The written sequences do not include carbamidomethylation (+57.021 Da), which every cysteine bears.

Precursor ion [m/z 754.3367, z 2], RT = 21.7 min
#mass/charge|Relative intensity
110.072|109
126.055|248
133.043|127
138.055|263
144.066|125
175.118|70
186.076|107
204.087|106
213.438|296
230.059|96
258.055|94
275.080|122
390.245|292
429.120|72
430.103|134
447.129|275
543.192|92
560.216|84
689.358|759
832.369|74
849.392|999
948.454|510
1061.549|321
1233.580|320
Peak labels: {"y7": 849.39, "y6": 689.36, "y8": 948.45, "y9": 1061.55, "y11": 1233.58, "y3": 390.25, "b4": 447.13, "b4-NH3": 430.10, "a1": 133.04, "b2": 275.08, "b2-NH3": 258.06, "b5-NH3": 543.19, "b5": 560.22, "y7-NH3": 832.37, "b4-H2O": 429.12, "y1": 175.12}
Top hit: CNGDLVCPSDKSR
Assignment confidence: firm, 99%
Calculated monoisotopic mass: 1506.6555 Da | Precursor error: +2.2 ppm | Explained intensity: 76% | Bond coverage: 7 of 12 | Protein match: Uncharacterized protein (DPMN_031327, A0A9D4RIZ7) | Protein's organism: Dreissena polymorpha | Measured neutral mass: 1506.659 Da | Residues the ladder does not order: C1-N2, G3-D4, P8-D10, K11-S12

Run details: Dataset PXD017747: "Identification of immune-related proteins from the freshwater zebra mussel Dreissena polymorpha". The specimen is from Dreissena polymorpha. Digestion was done with trypsin. The peptides were measured on Q Exactive HF.